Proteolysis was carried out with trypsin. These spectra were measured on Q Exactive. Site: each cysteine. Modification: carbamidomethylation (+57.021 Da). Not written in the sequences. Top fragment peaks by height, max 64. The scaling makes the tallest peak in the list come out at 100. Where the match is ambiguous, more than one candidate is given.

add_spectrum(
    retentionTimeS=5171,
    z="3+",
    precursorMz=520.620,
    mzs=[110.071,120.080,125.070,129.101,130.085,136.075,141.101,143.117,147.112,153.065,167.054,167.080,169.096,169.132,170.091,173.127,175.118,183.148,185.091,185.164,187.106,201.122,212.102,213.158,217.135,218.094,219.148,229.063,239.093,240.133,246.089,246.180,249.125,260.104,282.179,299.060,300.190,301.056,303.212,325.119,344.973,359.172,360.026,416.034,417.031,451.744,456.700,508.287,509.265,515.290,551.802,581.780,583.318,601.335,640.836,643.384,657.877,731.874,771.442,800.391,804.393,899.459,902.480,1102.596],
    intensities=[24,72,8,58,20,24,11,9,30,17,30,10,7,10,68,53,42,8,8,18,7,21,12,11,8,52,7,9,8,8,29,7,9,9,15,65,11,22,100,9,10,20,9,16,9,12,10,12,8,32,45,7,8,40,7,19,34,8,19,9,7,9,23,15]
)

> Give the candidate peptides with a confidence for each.
NMLVSLMQKPDKR, 99%

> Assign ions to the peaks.
175.118 y1; 218.094 a2; 229.063 b2-17; 246.089 b2; 282.179 int(LVS-18); 300.190 int(LVS); 303.212 y2; 359.172 b3; 451.744 y7^2+; 508.287 y8^2+; 515.290 y4; 551.802 y9^2+; 601.335 y10^2+; 643.384 y5; 657.877 y11^2+; 771.442 y6; 902.480 y7; 1102.596 y9

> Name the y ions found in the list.
y1, y2, y4, y5, y6, y7, y8, y9, y10 and y11.

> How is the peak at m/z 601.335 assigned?
You are looking at y10^2+ at m/z 601.335, which corresponds to the last 10 residues (VSLMQKPDKR), charge 2+.